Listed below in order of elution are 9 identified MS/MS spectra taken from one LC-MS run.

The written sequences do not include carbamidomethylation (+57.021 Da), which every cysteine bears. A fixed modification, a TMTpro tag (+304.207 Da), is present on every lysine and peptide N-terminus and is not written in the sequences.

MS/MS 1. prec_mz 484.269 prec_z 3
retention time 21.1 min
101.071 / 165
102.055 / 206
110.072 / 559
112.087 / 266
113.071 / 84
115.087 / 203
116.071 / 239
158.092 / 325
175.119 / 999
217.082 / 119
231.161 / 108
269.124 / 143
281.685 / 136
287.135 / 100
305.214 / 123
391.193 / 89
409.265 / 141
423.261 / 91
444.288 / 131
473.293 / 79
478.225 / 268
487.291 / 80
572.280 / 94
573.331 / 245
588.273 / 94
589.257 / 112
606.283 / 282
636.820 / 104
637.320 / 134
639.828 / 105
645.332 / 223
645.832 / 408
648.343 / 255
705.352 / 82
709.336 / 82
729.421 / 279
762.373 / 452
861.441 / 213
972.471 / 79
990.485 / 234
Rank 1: REVGVQSSER (secure)
Modifications: only the fixed ones
Elemental formula: C53[13C]7H104N18[15N]2O21
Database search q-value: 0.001
From protein: Nuclear speckle splicing regulatory protein 1 (NSRP1, Q9H0G5)
Neutral mass: 1449.785 Da
Residues the ladder does not order: S8-E9
Labelled peaks: 101.071 Imm-Q, 102.055 Imm-E, 112.087 Imm-R-NH3, 158.092 y1-NH3, 175.119 y1, 217.082 SE internal, 231.161 b1++, 287.135 y2-NH3, 305.214 cleaved tag, 391.193 y3, 423.261 b5++, 478.225 y4, 487.291 b6++, 573.331 b2-NH3, 588.273 y5-H2O, 589.257 y5-NH3, 606.283 y5, 705.352 y6, 729.421 b4-NH3, 762.373 y7, 861.441 y8, 972.471 y9-H2O, 990.485 y9

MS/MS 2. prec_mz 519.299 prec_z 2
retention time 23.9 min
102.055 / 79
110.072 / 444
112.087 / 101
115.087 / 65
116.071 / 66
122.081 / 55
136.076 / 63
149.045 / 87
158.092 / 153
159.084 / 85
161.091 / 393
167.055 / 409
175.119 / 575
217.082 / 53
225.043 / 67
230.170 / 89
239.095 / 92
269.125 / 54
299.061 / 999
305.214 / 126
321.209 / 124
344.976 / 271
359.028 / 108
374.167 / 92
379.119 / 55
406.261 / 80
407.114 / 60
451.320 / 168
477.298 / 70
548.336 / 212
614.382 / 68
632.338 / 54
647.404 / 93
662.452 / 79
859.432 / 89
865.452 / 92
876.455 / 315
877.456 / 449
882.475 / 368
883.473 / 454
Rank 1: TAAVSER (secure)
Modifications: only the fixed ones
Elemental formula: C37[13C]7H77N11[15N]2O15
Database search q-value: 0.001
From protein: Pseudouridylate synthase RPUSD2 (RPUSD2, Q8IZ73)
Neutral mass: 1036.583 Da
Residues the ladder does not order: S5-E6
Labelled peaks: 102.055 Imm-E, 112.087 Imm-R-NH3, 158.092 y1-NH3, 175.119 y1, 305.214 cleaved tag, 374.167 y3-NH3, 406.261 b1, 477.298 b2, 548.336 b3, 632.338 y6, 647.404 b4

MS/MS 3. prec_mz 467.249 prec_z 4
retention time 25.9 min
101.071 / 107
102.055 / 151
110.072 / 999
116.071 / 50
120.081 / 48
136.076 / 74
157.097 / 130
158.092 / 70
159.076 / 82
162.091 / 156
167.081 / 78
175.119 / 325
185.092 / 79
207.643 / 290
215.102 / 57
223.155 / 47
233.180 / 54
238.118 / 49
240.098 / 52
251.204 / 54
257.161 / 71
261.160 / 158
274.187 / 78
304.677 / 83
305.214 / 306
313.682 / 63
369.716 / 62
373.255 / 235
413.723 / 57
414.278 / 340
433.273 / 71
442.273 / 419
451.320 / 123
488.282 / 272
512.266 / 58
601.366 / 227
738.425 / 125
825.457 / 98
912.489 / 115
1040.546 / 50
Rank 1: HPSAEQSSHIDVVR (secure)
Modifications: only the fixed ones
Elemental formula: C73[13C]7H129N23[15N]2O26
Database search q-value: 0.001
From protein: Protein virilizer homolog (VIRMA, Q69YN4)
Neutral mass: 1864.967 Da
Residues the ladder does not order: P2-S3, A4-E5
Labelled peaks: 101.071 Imm-Q, 102.055 Imm-E, 110.072 Imm-H, 157.097 PS-CO internal, 158.092 y1-NH3, 159.076 SA internal, 167.081 PS-H2O internal, 175.119 y1, 185.092 PS internal, 215.102 DV internal, 257.161 y2-NH3, 261.160 b2-H2O++, 274.187 y2, 304.677 b3-H2O++, 305.214 cleaved tag, 313.682 b3++, 369.716 y6++, 373.255 y3, 413.723 b5++, 414.278 a1, 442.273 b1, 488.282 y4, 512.266 b7-H2O++, 601.366 y5, 738.425 y6, 825.457 y7, 912.489 y8, 1040.546 y9

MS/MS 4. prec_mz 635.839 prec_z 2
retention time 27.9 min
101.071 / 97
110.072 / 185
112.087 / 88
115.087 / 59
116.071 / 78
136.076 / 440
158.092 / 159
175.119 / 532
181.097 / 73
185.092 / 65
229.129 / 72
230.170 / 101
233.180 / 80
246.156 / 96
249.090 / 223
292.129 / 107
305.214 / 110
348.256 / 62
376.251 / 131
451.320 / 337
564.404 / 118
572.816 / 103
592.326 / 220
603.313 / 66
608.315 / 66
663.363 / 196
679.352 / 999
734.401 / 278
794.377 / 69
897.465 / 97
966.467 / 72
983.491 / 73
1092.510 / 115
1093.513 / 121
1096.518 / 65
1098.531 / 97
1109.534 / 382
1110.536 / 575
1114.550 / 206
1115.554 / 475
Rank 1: ATDAAYQAR (secure)
Modifications: only the fixed ones
Elemental formula: C48[13C]7H88N14[15N]2O18
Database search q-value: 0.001
From protein: Bromodomain-containing protein 8 (BRD8, Q9H0E9)
Neutral mass: 1269.663 Da
Residues the ladder does not order: none
Labelled peaks: 101.071 Imm-Q, 112.087 Imm-R-NH3, 136.076 Imm-Y, 158.092 y1-NH3, 175.119 y1, 229.129 y2-NH3, 246.156 y2, 292.129 YQ internal, 305.214 cleaved tag, 348.256 a1, 376.251 b1, 592.326 b3, 608.315 y5, 663.363 b4, 679.352 y6, 734.401 b5, 794.377 y7, 897.465 b6

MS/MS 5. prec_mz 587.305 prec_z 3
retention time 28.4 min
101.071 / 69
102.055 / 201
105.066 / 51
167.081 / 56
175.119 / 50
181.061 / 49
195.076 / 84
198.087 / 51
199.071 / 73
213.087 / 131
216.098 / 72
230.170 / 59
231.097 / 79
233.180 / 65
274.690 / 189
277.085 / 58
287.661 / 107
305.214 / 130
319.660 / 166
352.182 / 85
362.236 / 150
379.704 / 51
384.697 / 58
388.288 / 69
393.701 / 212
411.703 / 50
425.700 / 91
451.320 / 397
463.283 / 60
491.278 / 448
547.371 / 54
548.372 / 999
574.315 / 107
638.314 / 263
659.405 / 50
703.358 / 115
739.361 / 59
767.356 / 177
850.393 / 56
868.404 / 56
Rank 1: GEM[Oxidation]ETESQPK (secure)
Modifications: oxidation on M3
Elemental formula: C61[13C]14H124N14[15N]4O27S
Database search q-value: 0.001
From protein: PABIR family member 2 (PABIR2, Q7Z309)
Neutral mass: 1758.893 Da
Residues the ladder does not order: E6-Q8
Labelled peaks: 101.071 Imm-Q, 102.055 Imm-E, 198.087 SQ-H2O internal, 213.087 ET-H2O internal, 216.098 SQ internal, 231.097 ET internal, 274.690 y2++, 277.085 EM[Oxidation] internal, 305.214 cleaved tag, 362.236 b1, 451.320 y1, 463.283 a2, 491.278 b2, 548.372 y2, 574.315 b3-CH4SO, 638.314 b3, 659.405 y3-NH3, 703.358 b4-CH4SO, 739.361 a4, 767.356 b4, 850.393 b5-H2O, 868.404 b5

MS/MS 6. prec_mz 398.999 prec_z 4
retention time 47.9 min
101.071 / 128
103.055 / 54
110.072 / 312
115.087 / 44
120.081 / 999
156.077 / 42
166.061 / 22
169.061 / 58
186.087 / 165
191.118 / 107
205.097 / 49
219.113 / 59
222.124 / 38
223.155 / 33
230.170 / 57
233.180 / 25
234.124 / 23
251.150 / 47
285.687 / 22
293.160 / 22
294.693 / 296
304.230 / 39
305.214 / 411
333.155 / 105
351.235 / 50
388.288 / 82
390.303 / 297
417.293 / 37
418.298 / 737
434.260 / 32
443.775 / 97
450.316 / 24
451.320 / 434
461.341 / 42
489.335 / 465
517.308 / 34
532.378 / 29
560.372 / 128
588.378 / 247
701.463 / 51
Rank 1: LAAFGQLHK (secure)
Modifications: only the fixed ones
Elemental formula: C62[13C]14H123N15[15N]4O17
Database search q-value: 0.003
From protein: Interleukin enhancer-binding factor 3 (ILF3, Q12906)
Neutral mass: 1591.967 Da
Residues the ladder does not order: G5-Q6
Labelled peaks: 101.071 Imm-Q, 110.072 Imm-H, 120.081 Imm-F, 186.087 GQ internal, 191.118 AF-CO internal, 205.097 FG internal, 219.113 AF internal, 223.155 LH-CO internal, 251.150 LH internal, 294.693 y2++, 305.214 cleaved tag, 333.155 FGQ internal, 351.235 y3++, 390.303 a1, 418.298 b1, 443.775 y5++, 451.320 y1, 461.341 a2, 489.335 b2, 517.308 y6++, 532.378 a3, 560.372 b3, 588.378 y2, 701.463 y3

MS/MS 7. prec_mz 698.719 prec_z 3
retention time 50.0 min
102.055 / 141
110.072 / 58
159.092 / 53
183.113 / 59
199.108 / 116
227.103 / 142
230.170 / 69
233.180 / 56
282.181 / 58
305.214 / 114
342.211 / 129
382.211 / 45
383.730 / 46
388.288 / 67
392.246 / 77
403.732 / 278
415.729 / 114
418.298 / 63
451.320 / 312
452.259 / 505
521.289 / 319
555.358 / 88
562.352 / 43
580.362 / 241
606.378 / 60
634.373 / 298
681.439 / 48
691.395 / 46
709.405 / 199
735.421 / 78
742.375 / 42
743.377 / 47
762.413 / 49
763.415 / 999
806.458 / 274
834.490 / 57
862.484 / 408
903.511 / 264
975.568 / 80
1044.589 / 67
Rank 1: SEIEVISEPPEEK (secure)
Modifications: only the fixed ones
Elemental formula: C80[13C]14H154N16[15N]4O32
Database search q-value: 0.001
From protein: SLIT-ROBO Rho GTPase-activating protein 2 (SRGAP2, O75044)
Neutral mass: 2093.135 Da
Residues the ladder does not order: S7-E8
Labelled peaks: 102.055 Imm-E, 199.108 EP-CO internal, 227.103 EP internal, 305.214 cleaved tag, 392.246 b1, 403.732 y4++, 451.320 y1, 452.259 y5++, 521.289 b2, 562.352 y2-H2O, 580.362 y2, 606.378 a3, 634.373 b3, 691.395 y3-H2O, 709.405 y3, 735.421 a4, 763.415 b4, 806.458 y4, 834.490 a5, 862.484 b5, 903.511 y5, 975.568 b6, 1044.589 b7-H2O

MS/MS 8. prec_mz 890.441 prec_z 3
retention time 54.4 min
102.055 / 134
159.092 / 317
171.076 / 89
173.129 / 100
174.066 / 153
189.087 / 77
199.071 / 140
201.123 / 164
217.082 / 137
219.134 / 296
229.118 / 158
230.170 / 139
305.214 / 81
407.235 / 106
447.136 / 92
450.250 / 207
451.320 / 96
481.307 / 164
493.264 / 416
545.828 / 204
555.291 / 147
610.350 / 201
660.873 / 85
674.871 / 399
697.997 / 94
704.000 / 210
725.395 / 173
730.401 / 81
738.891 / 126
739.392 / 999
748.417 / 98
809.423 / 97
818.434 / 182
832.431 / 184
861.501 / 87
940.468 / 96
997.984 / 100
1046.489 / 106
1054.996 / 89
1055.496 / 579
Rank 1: SKHEEEEWTDDDLVESL (secure)
Modifications: only the fixed ones
Elemental formula: C103[13C]14H179N23[15N]4O43
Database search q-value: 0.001
From protein: Cyclin-H (CCNH, P51946)
Neutral mass: 2668.301 Da
Residues the ladder does not order: S1-H3, T9-D10, L13-E15, S16-L17
Labelled peaks: 102.055 Imm-E, 159.092 Imm-W, 189.087 TD-CO internal, 199.071 TD-H2O internal, 201.123 y2-H2O, 217.082 TD internal, 219.134 y2, 229.118 DL internal, 305.214 cleaved tag, 447.136 TDDD internal, 481.307 b3++, 545.828 b4++, 610.350 b5++, 674.871 b6++, 739.392 b7++, 832.431 b8++, 940.468 b10++, 997.984 b11++, 1046.489 b12-H2O++, 1055.496 b12++

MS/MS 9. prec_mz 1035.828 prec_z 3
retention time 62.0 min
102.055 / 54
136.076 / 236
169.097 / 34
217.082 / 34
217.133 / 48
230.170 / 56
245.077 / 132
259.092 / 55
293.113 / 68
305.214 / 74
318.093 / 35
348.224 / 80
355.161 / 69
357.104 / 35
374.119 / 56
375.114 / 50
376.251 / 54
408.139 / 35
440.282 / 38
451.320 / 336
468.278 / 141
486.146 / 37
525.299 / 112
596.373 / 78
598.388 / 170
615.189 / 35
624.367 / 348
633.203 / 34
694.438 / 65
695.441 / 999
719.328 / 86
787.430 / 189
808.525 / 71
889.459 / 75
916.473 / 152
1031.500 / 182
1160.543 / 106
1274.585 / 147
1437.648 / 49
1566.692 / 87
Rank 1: YGVYEDENYEVGSDDEEIPFK (secure)
Modifications: only the fixed ones
Elemental formula: C127[13C]14H203N25[15N]4O49
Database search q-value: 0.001
From protein: E3 ubiquitin-protein ligase RNF113A (RNF113A, O15541)
Neutral mass: 3104.462 Da
Residues the ladder does not order: V11-E17
Labelled peaks: 102.055 Imm-E, 136.076 Imm-Y, 217.082 ED-CO internal, 245.077 ED internal, 259.092 EE internal, 293.113 YE internal, 305.214 cleaved tag, 318.093 SDD internal, 348.224 y3++, 374.119 EDE internal, 375.114 GSDD internal, 408.139 YED internal, 440.282 a1, 451.320 y1, 468.278 b1, 525.299 b2, 596.373 a3, 598.388 y2, 624.367 b3, 695.441 y3, 787.430 b4, 808.525 y4, 916.473 b5, 1031.500 b6, 1160.543 b7, 1274.585 b8, 1437.648 b9, 1566.692 b10

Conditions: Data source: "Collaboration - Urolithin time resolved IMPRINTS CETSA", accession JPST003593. Material from Homo sapiens was analysed. The sample: strain: HEK293; material: cells; fraction: 2. Enzyme: trypsin. Acquisition: HCD on Q Exactive.